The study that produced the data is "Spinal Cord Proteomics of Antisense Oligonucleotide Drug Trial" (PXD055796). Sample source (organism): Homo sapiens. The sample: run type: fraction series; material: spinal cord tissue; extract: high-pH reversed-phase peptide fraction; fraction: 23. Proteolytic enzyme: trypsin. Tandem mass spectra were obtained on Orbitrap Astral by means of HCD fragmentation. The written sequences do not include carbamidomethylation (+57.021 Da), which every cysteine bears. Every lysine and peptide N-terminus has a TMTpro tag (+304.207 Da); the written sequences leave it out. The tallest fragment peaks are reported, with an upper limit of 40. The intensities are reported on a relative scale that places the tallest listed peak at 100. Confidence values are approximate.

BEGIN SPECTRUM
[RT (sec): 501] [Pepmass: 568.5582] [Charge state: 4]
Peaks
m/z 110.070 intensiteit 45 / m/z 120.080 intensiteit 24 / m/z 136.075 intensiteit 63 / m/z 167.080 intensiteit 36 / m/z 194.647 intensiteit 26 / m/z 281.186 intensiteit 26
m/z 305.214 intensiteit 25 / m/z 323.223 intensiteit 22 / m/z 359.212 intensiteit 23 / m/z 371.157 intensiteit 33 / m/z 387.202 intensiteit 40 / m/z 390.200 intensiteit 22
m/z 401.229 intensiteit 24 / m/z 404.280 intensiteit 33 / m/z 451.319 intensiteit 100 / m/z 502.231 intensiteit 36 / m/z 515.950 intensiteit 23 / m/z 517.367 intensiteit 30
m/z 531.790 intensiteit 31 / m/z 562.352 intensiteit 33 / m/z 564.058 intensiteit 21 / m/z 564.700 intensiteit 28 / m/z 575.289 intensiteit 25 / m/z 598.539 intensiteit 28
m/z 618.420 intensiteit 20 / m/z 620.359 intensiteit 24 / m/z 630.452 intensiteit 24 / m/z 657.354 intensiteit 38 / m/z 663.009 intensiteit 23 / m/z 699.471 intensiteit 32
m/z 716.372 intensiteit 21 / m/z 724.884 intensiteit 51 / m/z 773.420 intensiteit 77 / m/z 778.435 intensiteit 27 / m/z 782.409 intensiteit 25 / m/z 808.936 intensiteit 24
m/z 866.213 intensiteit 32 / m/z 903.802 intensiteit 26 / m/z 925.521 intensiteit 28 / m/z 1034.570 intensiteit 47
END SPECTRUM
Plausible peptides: {"LSLCFHPPGYSEQK": 0.99}
Modified residues: only the fixed ones
Precursor error: +1.0 ppm
Matched intensity: 39%
Backbone bonds with an ion: 7 of 13
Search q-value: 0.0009
Protein match: Guanine nucleotide-binding protein-like 1 (GNL1, P36915)
Position in protein: 514-527
Organism: Homo sapiens
Fragment matches:
110.070	immonium H
120.080	immonium F
136.075	immonium Y
305.214	intact tag
451.319	y1
502.231	int PPGYS
531.790	b6²⁺
562.352	y2-NH3
564.058	precursor-H2O⁴⁺
618.420	b3
657.354	b9²⁺
778.435	b4
782.409	b11²⁺
925.521	b5